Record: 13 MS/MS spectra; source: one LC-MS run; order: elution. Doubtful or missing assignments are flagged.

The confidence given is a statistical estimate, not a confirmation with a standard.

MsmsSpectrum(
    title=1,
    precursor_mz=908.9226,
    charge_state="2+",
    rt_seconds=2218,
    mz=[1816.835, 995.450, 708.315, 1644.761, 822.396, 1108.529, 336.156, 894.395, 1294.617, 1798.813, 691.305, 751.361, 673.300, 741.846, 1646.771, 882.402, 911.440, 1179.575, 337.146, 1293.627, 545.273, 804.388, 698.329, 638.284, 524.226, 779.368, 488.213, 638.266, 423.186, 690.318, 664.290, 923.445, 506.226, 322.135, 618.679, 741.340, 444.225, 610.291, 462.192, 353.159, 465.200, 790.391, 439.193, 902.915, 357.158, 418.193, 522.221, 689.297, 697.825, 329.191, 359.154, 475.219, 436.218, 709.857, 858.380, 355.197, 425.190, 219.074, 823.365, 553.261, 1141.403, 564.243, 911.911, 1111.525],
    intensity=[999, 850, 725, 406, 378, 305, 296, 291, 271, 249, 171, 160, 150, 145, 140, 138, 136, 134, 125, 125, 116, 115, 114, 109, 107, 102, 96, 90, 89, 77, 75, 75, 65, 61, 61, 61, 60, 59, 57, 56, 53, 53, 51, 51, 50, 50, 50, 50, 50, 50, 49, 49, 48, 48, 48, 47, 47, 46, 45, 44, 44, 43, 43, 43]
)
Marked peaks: nothing assigned
Best candidate: none found

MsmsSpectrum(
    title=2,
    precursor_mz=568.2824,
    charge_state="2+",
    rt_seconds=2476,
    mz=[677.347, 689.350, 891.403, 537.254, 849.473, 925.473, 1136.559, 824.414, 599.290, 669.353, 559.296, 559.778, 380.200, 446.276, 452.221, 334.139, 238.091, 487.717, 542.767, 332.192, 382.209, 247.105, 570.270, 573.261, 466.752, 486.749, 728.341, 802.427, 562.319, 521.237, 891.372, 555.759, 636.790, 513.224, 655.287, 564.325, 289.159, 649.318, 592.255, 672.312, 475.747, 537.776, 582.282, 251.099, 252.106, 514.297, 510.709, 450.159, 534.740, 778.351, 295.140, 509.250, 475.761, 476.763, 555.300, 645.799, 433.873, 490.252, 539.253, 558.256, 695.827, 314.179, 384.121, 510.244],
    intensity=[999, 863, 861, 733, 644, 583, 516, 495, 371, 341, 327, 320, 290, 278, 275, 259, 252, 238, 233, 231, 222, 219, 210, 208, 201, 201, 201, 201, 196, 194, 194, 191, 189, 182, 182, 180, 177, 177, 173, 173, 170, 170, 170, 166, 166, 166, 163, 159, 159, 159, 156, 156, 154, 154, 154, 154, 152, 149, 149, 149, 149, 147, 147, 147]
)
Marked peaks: nothing assigned
Best candidate: no reliable match

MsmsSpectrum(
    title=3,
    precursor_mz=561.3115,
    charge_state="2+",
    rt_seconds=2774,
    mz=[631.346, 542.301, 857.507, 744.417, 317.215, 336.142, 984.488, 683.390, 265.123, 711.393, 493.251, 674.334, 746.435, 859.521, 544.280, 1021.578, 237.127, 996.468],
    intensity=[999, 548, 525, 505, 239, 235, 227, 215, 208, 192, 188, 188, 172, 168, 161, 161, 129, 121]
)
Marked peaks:
y(3) +GLK: 317.22
y(6) +AQN[Deamidated]: 631.35
y(7) +I: 744.42
y(8) +I: 857.51
b(2) +TY: 265.12
a(2): 237.13
Best candidate: TYIIAQN[Deamidated]GLK, probability 70%

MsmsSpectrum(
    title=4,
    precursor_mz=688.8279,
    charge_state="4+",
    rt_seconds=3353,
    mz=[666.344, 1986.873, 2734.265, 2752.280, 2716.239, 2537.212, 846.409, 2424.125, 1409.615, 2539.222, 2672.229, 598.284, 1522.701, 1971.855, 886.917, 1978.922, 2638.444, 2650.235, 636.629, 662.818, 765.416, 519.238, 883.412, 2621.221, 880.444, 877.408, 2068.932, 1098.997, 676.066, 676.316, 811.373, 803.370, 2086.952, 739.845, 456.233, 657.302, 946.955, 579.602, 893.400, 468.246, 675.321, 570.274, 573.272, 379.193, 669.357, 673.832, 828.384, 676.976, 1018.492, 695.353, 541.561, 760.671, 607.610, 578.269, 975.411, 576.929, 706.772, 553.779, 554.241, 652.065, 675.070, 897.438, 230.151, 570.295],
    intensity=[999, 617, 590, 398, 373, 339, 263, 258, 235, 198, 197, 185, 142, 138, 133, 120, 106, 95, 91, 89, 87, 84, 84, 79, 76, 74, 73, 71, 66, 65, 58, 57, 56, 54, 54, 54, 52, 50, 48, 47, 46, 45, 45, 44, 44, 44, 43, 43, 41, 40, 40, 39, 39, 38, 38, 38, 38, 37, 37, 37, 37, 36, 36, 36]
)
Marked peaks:
y(4): 468.25
y(6) +PT: 666.34
y(7) +V: 765.42
y(13): 1409.62
y(14) +I: 1522.70
y(15)^2+ +V: 811.37
y(19): 1978.92
y(23): 2424.13
y(24) +I: 2537.21
y(24)^3+: 846.41
b(20): 2086.95
y(25)-17: 2621.22
b(7)-17^2+: 379.19
b(20)-18: 2068.93
p: 2752.28
Best candidate: NTITKTDADGNVISTTTTDVPTSFSK, carrying a calcium ion in place of two protons (+37.947 Da) at an undetermined site, probability 40%

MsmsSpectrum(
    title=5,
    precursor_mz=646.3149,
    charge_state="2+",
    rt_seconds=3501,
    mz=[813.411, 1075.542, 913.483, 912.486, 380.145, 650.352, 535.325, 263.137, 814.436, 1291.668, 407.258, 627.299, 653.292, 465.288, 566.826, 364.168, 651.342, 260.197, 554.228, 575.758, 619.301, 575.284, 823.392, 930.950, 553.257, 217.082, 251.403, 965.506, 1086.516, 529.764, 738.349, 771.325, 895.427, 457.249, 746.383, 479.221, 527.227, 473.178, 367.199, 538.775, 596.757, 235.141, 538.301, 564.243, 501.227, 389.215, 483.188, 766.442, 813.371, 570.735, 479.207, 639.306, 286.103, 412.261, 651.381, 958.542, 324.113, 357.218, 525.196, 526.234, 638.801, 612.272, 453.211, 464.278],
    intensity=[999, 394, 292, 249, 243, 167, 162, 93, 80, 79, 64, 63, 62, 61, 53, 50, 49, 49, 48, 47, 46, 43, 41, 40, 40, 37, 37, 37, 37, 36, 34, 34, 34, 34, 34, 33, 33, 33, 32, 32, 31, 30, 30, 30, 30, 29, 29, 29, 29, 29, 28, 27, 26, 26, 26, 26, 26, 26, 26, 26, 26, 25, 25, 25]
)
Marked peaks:
y(2) +IK: 260.20
y(3) +F: 407.26
y(4) +G: 464.28
y(5) +A: 535.33
y(6) +D: 650.35
y(7) +Y: 813.41
y(8) +V: 912.49
y(9) +Y: 1075.54
b(2) +SQ[Deamidated]: 217.08
b(3) +Y: 380.15
b(4) +V: 479.21
y(9)-17^2+: 529.76
internal YV: 263.14
internal AGFI: 389.22
Best candidate: SQ[Deamidated]YVYDAGFIK, probability 95%
Mods: deamidation on Q2
Cleavages seen: 8 of 10
Taxon: Flavobacterium johnsoniae

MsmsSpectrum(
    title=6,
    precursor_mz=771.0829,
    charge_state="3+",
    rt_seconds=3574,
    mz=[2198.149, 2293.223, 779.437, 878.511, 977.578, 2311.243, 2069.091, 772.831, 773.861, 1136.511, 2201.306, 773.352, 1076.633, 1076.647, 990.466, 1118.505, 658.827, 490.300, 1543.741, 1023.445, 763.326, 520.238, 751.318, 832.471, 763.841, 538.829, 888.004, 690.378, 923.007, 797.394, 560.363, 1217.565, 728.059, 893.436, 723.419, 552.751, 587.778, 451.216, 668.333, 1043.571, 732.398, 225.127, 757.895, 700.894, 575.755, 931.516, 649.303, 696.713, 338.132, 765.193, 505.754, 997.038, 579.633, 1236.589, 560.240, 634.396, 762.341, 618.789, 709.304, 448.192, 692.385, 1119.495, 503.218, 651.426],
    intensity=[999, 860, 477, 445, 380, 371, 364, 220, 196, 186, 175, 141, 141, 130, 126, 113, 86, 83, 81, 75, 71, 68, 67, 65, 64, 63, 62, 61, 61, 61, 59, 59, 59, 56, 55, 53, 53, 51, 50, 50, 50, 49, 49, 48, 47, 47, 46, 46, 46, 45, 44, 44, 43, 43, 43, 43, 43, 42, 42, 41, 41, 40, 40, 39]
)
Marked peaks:
y(7): 779.44
y(8) +V: 878.51
y(9) +V: 977.58
y(10) +V: 1076.65
y(10)^2+: 538.83
y(20): 2198.15
b(2) +LQ[Ammonia-loss]: 225.13
b(4) +PE: 451.22
b(8): 893.44
b(10) +NE: 1136.51
y(13)-18^2+: 700.89
y(19)-18: 2069.09
b(5)-18: 520.24
b(7)-18: 762.34
b(7)-17: 763.33
b(9)-17: 990.47
b(10)-18: 1118.51
b(10)-17: 1119.50
b(11)-18: 1217.57
p: 2311.24
internal Q[Ammonia-loss]PE: 338.13
Best candidate: LQ[Ammonia-loss]PESQNLNEVVVVGYGVQKK, probability 35%

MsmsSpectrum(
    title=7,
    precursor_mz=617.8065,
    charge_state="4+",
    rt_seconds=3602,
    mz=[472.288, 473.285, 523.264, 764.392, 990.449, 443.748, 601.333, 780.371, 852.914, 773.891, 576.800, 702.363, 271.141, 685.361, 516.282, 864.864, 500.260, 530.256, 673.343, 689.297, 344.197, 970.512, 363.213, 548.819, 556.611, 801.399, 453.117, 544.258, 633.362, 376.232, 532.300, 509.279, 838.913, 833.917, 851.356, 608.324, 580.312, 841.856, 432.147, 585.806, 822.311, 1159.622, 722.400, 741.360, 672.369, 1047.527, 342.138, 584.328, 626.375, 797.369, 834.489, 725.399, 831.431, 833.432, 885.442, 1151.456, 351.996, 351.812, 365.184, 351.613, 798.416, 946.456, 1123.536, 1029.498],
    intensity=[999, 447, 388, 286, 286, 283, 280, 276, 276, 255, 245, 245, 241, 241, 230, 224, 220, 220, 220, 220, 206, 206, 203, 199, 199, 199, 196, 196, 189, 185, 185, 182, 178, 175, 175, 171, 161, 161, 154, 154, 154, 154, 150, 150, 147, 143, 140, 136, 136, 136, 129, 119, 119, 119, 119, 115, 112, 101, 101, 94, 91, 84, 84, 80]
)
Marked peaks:
y(4): 472.29
y(5) +E: 601.33
y(6) +Y: 764.39
y(9) +TEE: 1123.54
y(20)^3+: 780.37
b(9)^2+: 523.26
b(11)^2+ +LG: 608.32
Best candidate: KTDNDKLVMLGETEEYEPLSR with an M+1 precursor, probability 85%
Mods: none
Cleavages seen: 7 of 20
Taxon: Flavobacterium johnsoniae

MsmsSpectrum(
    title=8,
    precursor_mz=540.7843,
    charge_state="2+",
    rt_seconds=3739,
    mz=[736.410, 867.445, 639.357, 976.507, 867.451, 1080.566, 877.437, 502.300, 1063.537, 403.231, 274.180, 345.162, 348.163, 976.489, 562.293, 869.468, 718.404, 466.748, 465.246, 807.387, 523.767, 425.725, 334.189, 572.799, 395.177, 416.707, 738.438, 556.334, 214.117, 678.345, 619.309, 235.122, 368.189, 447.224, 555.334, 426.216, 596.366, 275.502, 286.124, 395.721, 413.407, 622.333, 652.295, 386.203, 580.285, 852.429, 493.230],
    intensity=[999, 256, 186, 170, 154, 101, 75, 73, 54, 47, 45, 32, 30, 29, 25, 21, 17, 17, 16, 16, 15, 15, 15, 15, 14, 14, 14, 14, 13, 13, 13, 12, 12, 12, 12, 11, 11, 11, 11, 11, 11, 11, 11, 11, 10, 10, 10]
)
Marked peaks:
y(3) +EVR: 403.23
y(4) +V: 502.30
y(5) +H: 639.36
y(6) +P: 736.41
y(7) +M: 867.45
b(2) +NV: 214.12
b(3) +M: 345.16
b(6) +PHV: 678.35
b(7) +E: 807.39
y(3)-17: 386.20
y(5)-17: 622.33
y(6)-18: 718.40
p: 1080.57
internal PH: 235.12
internal PHV: 334.19
internal HVEV: 465.25
Best candidate: NVMPHVEVR, probability 99%
Mods: none
Cleavages seen: 6 of 8
Taxon: Flavobacterium johnsoniae
Peptide ends: one end was not made by the enzyme

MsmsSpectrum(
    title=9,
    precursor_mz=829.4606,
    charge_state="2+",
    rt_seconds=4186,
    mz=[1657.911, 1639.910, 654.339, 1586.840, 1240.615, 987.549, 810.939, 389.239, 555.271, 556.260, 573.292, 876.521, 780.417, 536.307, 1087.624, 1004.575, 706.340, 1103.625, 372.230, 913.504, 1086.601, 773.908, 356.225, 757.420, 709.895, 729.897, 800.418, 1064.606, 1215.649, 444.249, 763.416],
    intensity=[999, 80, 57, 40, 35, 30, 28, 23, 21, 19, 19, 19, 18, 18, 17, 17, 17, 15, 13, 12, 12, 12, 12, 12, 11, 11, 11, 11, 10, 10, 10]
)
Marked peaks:
y(3) +EIK: 389.24
y(4) +F: 536.31
y(7) +INI: 876.52
y(8) +Q: 1004.58
y(9) +V: 1103.63
b(4): 444.25
b(5) +E[Dehydrated]: 555.27
b(6) +V: 654.34
y(8)-17: 987.55
y(9)-17: 1086.60
p: 1657.91
Best candidate: VTDKE[Dehydrated]VQINIFEIK, probability 15% or VT[Dehydrated]DKEVQINIFEIK, probability 10% or VTD[Dehydrated]KEVQINIFEIK, probability 5%

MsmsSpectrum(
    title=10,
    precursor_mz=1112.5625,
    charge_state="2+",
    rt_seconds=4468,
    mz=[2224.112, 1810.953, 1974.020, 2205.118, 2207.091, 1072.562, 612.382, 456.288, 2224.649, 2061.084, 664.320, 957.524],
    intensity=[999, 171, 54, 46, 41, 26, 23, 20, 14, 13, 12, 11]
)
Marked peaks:
y(10): 957.52
y(11) +N[Deamidated]: 1072.56
y(18): 1810.95
y(19) +Y: 1974.02
p: 2224.11
Best candidate: YSYPGIEQTLN[Deamidated]AANLEAAVAK, probability 75% or YSYPGIEQTLNAAN[Deamidated]LEAAVAK, probability 10%
Taxon: Flavobacterium johnsoniae

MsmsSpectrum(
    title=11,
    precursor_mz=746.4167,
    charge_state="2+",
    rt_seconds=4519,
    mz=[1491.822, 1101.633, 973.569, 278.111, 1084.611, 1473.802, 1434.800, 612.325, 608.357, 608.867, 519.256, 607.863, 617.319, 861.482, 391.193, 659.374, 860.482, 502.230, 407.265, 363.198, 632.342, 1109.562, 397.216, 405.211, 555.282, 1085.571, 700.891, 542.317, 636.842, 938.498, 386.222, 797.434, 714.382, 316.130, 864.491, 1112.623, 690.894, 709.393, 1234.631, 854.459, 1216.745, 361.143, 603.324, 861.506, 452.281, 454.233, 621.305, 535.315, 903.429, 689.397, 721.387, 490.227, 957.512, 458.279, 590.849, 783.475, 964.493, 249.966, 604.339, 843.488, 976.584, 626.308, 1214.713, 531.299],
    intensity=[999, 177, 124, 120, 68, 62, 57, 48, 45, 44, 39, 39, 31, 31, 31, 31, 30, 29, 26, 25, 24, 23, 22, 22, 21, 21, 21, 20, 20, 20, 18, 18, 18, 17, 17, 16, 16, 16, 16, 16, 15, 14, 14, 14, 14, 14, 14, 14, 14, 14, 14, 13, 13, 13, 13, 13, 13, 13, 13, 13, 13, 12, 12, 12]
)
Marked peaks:
y(3) +FIK: 407.27
y(7): 860.48
y(8) +I: 973.57
y(9) +Q: 1101.63
y(10) +L: 1214.71
y(10)^2+: 607.86
y(11)^2+ +Y: 689.40
y(12) +G: 1434.80
b(3) +GGY: 278.11
b(4) +L: 391.19
b(5) +Q: 519.26
b(6) +I: 632.34
b(10): 1085.57
y(9)-17: 1084.61
y(9)-18^2+: 542.32
y(12)-17^2+: 709.39
b(5)-17: 502.23
p: 1491.82
internal YLQ: 405.21
internal DKLD[Dehydrated]: 454.23
y(7) M+1: 861.48
Best candidate: GGYLQIDKLD[Dehydrated]FIK, probability 45% or GGYLQID[Dehydrated]KLDFIK, probability 45%
Taxon: Flavobacterium johnsoniae

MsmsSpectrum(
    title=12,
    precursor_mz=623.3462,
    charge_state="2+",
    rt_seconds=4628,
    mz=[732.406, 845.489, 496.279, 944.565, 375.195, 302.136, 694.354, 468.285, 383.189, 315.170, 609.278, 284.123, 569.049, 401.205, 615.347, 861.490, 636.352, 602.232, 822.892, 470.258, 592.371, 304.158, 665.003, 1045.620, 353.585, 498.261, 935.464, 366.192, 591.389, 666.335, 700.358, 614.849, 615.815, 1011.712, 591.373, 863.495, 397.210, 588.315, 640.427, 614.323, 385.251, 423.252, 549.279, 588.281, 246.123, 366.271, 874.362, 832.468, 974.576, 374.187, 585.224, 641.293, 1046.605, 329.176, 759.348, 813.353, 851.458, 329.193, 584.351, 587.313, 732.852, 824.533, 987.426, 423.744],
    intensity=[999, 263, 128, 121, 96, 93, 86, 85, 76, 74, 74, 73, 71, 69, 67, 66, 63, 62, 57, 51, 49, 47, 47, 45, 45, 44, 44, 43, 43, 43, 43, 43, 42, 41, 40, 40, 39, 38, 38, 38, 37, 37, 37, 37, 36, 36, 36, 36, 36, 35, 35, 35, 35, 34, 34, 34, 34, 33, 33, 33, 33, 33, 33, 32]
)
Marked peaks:
y(2) +ER: 304.16
y(3) +A: 375.20
y(6) +PFI: 732.41
y(7) +I: 845.49
y(7)^2+: 423.25
y(8) +V: 944.57
y(9) +T: 1045.62
b(3) +AET: 302.14
b(4) +V: 401.21
b(3)-18: 284.12
b(4)-18: 383.19
b(5)-18: 496.28
Best candidate: AETVIPFIAER, probability 99%
Mods: none
Cleavages seen: 6 of 10
Peptide ends: one end was not made by the enzyme

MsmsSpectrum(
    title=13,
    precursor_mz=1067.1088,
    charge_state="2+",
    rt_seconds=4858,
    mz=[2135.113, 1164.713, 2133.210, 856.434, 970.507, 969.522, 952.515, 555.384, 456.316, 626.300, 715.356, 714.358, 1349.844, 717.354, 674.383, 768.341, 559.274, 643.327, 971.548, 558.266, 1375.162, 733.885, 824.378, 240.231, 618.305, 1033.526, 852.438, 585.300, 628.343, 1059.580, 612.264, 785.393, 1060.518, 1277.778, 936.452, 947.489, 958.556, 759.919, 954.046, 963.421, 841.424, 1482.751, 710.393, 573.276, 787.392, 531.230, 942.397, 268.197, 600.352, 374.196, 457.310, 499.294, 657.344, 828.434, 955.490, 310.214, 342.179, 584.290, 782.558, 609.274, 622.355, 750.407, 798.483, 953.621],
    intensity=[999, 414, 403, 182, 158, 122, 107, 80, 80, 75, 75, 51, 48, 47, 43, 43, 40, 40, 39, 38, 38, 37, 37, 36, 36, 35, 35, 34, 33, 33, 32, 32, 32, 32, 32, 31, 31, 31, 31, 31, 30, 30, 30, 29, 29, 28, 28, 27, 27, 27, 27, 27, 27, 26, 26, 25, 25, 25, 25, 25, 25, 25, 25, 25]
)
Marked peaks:
y(4): 456.32
y(5) +V: 555.38
y(11): 1164.71
y(12) +L: 1277.78
b(3) +NIN: 342.18
b(6) +LGM: 643.33
b(7) +A: 714.36
b(8) +A: 785.39
b(9) +A: 856.43
b(10) +L: 969.52
b(6)-17: 626.30
a(9): 828.43
p: 2133.21
internal IVP: 310.21
Best candidate: NINLGMAAALPN[Deamidated]GNLIVPVIK, probability 45% or NINLGMAAALPNGN[Deamidated]LIVPVIK, probability 10%

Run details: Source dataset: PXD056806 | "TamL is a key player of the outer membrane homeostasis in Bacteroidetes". The origin of the sample is Flavobacterium johnsoniae. Sample details: medium: CYE medium. The proteins had been digested by trypsin. What were the spectra measured on? timsTOF Pro.